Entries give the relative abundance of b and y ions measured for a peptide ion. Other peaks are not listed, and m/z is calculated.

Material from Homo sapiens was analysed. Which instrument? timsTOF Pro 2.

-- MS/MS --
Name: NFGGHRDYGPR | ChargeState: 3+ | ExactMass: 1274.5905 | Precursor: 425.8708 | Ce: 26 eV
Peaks
  329.193:29 y3
  450.725:29 y7(2+)
  479.236:100 y8(2+)
  492.257:79 y4
  507.747:71 y9(2+)
  581.281:26 y10(2+)
  607.283:95 y5

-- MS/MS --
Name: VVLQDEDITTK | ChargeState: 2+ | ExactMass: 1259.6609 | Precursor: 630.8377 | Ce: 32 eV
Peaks
  248.160:100 y2
  312.228:90 b3
  349.208:90 y3
  462.292:86 y4
  577.319:47 y5
  706.362:52 y6
  799.383:45 b7
  821.389:84 y7
  949.447:44 y8
  1062.531:77 y9
  1161.600:52 y10

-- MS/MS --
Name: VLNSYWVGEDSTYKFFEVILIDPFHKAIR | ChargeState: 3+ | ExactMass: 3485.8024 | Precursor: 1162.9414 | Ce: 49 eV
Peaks
  327.203:33 b3
  434.761:34 y7(2+)
  487.335:84 y4
  605.359:64 y10(2+)
  661.901:14 y11(2+)
  711.435:94 y12(2+)
  763.377:16 b6
  862.446:56 b7
  868.515:100 y7
  919.467:20 b8
  1096.626:70 y9
  1162.644:57 y19(2+)
  1163.537:79 b10
  1284.678:30 y21(2+)
  1313.189:93 y22(2+)
  1322.794:17 y11
  1362.723:30 y23(2+)
  1421.863:57 y12
  1455.763:14 y24(2+)

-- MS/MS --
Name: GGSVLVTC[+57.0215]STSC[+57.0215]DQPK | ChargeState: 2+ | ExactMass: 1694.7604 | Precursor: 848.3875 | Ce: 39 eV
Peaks
  244.166:44 y2
  301.151:49 b4
  372.224:19 y3
  414.235:79 b5
  487.251:26 y4
  513.303:55 b6
  614.351:30 b7
  647.282:20 y5
  734.314:10 y6
  774.381:8 b8
  835.361:33 y7
  922.393:34 y8
  962.461:10 b10
  1082.424:10 y9
  1183.472:100 y10
  1282.540:41 y11
  1395.624:24 y12

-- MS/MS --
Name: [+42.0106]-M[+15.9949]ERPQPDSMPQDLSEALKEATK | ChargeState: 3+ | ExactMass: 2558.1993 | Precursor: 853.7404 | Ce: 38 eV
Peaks
  448.240:34 y4
  475.197:24 b3
  488.769:58 y9(2+)
  500.214:58 b8(2+)
  576.335:48 y5
  602.825:42 y11(2+)
  689.419:31 y6
  700.308:12 b5
  715.380:100 y13(2+)
  760.456:26 y7
  780.901:11 y14(2+)
  835.861:35 b14(2+)
  889.499:13 y8
  900.382:44 b15(2+)
  930.456:45 y17(2+)
  976.531:30 y9
  999.420:25 b8
  1089.615:11 y10
  1130.460:36 b9
  1204.642:54 y11
  1429.753:27 y13
  1470.599:29 b12

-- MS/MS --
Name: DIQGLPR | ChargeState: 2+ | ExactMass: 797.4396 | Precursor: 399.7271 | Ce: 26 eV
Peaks
  272.172:17 y2
  385.256:17 y3
  442.277:100 y4
  570.336:97 y5
  683.420:10 y6

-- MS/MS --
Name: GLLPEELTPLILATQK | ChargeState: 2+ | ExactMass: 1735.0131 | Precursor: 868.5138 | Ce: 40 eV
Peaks
  275.171:42 y2
  284.197:54 b3
  376.219:68 y3
  381.250:14 b4
  447.256:71 y4
  560.340:90 y5
  639.335:14 b6
  673.424:38 y6
  752.419:47 b7
  786.508:7 y7
  853.467:15 b8
  883.561:93 y8
  984.609:100 y9
  1097.693:37 y10
  1226.735:33 y11
  1289.771:9 b12
  1355.778:46 y12
  1452.831:46 y13